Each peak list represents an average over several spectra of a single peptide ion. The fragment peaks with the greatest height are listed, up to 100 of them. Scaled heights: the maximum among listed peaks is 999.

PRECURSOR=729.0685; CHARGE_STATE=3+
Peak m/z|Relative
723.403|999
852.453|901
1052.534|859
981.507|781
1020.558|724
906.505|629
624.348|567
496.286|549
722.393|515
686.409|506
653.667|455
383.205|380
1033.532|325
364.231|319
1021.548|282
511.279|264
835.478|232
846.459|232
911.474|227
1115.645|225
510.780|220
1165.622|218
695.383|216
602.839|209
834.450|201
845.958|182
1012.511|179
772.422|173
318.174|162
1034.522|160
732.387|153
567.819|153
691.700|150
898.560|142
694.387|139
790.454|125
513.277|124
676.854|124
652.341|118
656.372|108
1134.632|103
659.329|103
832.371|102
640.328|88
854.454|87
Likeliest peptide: ILHMLNLANLAEEVQIAHR
Certainty: 0.99
Modifications: none
Intensity explained: 78%
Bonds covered: 14 of 18
Stretches of unproven order: L5-N6, A17-R19
Peak assignments:
b3: 364.231
y3: 383.205
y4: 496.286
b9^2: 510.780
b9^2+i: 511.279
b11^2: 602.839
y5: 624.348
y11^2: 640.328
y17^3: 653.667
b6: 722.393
y6: 723.403
y13^2: 732.387
b14-H2O^2: 772.422
y7-H2O: 834.450
b7: 835.478
y15^2: 845.958
y15^2+i: 846.459
y7: 852.453
b8: 906.505
y16^2: 911.474
y8: 981.507
b9: 1020.558
b9+i: 1021.548
y9-H2O: 1034.522
y9: 1052.534
b10-H2O: 1115.645
y10: 1165.622

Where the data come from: Sample source (organism): Zea mays. Tandem mass spectra were obtained by CID.